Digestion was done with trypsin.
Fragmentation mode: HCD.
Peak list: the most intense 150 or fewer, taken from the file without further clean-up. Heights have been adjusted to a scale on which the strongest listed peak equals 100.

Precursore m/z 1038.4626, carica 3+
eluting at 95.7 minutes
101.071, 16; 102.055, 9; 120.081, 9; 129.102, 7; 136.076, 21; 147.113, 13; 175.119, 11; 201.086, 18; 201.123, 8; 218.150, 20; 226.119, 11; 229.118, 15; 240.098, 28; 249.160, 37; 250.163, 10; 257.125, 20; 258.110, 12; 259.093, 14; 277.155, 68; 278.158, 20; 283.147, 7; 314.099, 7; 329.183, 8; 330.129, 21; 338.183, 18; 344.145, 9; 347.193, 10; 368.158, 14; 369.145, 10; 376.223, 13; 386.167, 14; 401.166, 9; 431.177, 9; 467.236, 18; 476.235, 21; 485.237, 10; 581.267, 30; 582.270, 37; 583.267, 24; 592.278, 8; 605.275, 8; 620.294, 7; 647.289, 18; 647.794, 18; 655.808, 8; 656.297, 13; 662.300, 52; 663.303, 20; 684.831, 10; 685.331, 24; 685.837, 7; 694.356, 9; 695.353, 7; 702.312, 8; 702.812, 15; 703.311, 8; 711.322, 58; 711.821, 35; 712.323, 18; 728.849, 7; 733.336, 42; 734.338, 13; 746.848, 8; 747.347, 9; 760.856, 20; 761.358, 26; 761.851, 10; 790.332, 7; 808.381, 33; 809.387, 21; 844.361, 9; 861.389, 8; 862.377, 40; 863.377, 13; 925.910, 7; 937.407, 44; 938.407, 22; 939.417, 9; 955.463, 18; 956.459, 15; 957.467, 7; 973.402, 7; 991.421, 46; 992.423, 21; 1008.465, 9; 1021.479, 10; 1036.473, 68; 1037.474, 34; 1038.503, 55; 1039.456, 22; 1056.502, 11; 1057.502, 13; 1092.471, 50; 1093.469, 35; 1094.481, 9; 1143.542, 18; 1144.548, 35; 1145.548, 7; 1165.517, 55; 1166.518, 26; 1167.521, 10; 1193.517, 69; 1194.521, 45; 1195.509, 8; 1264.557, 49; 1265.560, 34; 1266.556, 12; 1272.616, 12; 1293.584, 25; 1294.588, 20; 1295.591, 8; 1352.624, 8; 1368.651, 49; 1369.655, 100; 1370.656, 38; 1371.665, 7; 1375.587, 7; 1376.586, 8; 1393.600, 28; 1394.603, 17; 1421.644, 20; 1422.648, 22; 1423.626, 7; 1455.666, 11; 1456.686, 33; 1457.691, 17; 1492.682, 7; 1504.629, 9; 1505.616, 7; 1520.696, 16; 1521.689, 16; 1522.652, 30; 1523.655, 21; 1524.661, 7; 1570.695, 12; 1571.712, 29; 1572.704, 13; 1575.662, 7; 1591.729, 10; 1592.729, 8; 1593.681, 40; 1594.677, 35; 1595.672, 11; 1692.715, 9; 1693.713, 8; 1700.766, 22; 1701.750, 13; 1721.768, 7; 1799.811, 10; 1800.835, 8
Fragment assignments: 147.11 [y1], 218.15 [y2], 347.19 [y3], 476.24 [y4], 605.28 [y5], 662.30 [y6], 733.34 [y7], 862.38 [y8], 991.42 [y9], 1092.47 [y10], 1193.52 [y11], 1264.56 [y12], 1393.60 [y13], 1522.65 [y14], 1593.68 [y15], 467.24 [b3], 582.27 [b4], 937.41 [b7], 1036.47 [b8], 1165.52 [b9], 1293.58 [b10], 647.29 [b10++], 1421.64 [b11], 711.32 [b11++], 1520.70 [b12], 760.86 [b12++], 1591.73 [b13], 129.10 [y1-H2O], 201.12 [y2-NH3], 329.18 [y3-H2O], 844.36 [y8-H2O], 973.40 [y9-H2O], 1375.59 [y13-H2O], 1376.59 [y13-NH3], 1504.63 [y14-H2O], 1575.66 [y15-H2O], 702.31 [b11-H2O++], 702.81 [b11-NH3++], 283.15 [a2], 201.09 [AE internal], 229.12 [EV internal], 240.10 [EQ-H2O internal], 257.13 [QQ internal], 258.11 [EQ internal], 259.09 [EE internal], 330.13 [AEE internal], 368.16 [EQQ-H2O internal], 386.17 [EQQ internal], 401.17 [AEEA internal], 431.18 [EEAT internal], 485.24 [VEQQ internal], 101.07 [imm. Q], 102.06 [imm. E], 120.08 [imm. F], 136.08 [imm. Y], 647.79 [b10++ M+1], 663.30 [y6 M+1], 703.31 [b11-NH3++ M+1], 711.82 [b11++ M+1], 712.32 [b11++ M+2], 734.34 [y7 M+1], 761.36 [b12++ M+1], 863.38 [y8 M+1], 938.41 [b7 M+1], 939.42 [b7 M+2], 992.42 [y9 M+1], 1037.47 [b8 M+1], 1093.47 [y10 M+1], 1094.48 [y10 M+2], 1166.52 [b9 M+1], 1167.52 [b9 M+2], 1194.52 [y11 M+1], 1265.56 [y12 M+1], 1266.56 [y12 M+2], 1294.59 [b10 M+1], 1295.59 [b10 M+2], 1394.60 [y13 M+1], 1422.65 [b11 M+1], 1521.69 [b12 M+1], 1523.66 [y14 M+1], 1524.66 [y14 M+2], 1592.73 [b13 M+1], 1594.68 [y15 M+1], 1595.67 [y15 M+2]
Top candidate: FYRDPEEVEQQVAEEATTEEAGEEEAK
How sure: very strong, 99%
Modified residues: none
Error: +0.9 ppm
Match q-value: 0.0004
Neutral mass: 3112.366 Da
Residues the ladder does not order: F1-R3, P5-E7